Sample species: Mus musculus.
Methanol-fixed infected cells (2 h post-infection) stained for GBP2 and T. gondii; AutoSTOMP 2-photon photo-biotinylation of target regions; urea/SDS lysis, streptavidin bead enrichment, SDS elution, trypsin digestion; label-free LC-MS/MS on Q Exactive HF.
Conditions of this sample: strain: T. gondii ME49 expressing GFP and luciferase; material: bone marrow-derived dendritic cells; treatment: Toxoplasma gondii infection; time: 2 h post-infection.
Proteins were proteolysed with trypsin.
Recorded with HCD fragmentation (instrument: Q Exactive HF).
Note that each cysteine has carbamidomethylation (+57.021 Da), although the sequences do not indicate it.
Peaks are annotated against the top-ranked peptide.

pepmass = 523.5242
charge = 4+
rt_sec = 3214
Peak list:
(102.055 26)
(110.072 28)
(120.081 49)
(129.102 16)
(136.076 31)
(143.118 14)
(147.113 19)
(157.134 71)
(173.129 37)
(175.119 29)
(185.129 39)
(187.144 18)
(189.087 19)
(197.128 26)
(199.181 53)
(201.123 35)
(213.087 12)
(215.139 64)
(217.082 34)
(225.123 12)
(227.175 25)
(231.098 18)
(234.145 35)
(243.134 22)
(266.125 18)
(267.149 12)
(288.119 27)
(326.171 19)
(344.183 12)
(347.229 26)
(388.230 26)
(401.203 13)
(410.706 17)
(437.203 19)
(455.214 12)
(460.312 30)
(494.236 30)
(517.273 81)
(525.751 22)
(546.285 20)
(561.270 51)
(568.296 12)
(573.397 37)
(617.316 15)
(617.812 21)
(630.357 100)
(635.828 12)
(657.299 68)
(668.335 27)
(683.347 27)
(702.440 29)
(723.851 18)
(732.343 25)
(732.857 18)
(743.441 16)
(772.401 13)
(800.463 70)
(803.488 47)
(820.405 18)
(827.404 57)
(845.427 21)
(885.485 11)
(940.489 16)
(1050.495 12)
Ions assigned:
199.181 → a2
561.270 → y9²⁺
175.119 → y1
110.072 → immonium H
668.335 → y11²⁺
288.119 → int(SEA)
683.347 → y5
102.055 → immonium E
227.175 → b2
525.751 → y8²⁺
617.812 → y10²⁺
546.285 → y4
723.851 → y12-H2O²⁺
732.857 → y12²⁺
820.405 → y6
410.706 → y6²⁺
401.203 → int(LSEA)
1050.495 → y8
ID: ILSEALETLATEHHELER
Reliability: confident, 99%
Mods: none | Elemental formula: C90H147N25O32 | Calculated mass: 2090.0644 Da | Intensity explained: 24% | Cleavages seen: 10 of 17 | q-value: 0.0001 | Residues whose order the peaks leave open: S3-L6, T11-E12, E15-E17
Apparently also in the isolation window: ELTELLLSK, 2+, precursor 523.31. Ions: y1 147.113, y2 234.145, b2 243.134, b3 344.183, y3 347.229, y4 460.312, y5 573.397, y6 702.440, y7 803.488